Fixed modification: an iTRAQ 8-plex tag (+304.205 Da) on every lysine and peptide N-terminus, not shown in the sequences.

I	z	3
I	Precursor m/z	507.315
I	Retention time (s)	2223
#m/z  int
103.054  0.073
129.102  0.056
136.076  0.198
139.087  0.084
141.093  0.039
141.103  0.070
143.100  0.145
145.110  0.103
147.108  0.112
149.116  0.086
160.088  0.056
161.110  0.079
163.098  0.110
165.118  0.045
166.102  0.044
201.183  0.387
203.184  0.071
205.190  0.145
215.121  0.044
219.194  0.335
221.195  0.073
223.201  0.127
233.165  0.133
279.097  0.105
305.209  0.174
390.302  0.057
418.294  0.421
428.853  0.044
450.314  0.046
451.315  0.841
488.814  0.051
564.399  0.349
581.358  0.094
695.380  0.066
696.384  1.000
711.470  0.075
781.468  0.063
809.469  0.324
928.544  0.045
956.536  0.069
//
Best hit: LYDLFLK (prob. 0.99)
Modified residues: only the fixed ones; Elemental formula: C60[13C]14H118N14[15N]2O17; Theoretical neutral mass: 1518.9271 Da; Matched intensity: 59%; Taxon: Acanthochromis polyacanthus
Peaks accounted for: 136.076 (immonium Y) | 279.097 (YD internal) | 305.209 (tag ion) | 390.302 (a1) | 418.294 (b1) | 451.315 (y1) | 564.399 (y2) | 581.358 (b2) | 696.384 (b3) | 711.470 (y3) | 781.468 (a4) | 809.469 (b4) | 928.544 (a5) | 956.536 (b5)

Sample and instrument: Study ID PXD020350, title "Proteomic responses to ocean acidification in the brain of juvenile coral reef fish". The sample was taken from Acanthochromis polyacanthus. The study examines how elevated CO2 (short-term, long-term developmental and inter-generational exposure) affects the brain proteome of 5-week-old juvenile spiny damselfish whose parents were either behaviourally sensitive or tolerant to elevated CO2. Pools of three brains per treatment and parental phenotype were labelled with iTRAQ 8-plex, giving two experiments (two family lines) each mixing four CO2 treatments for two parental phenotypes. Sample conditions: material: whole brain; time: juvenile, 5 weeks old; extract: protein, tryptic peptides, SCX fractionated; mixed channels: control and elevated CO2 (short-term, long-term, inter-generational) for sensitive and tolerant parental phenotypes. Proteins were proteolysed with trypsin. Instrument: Q Exactive HF.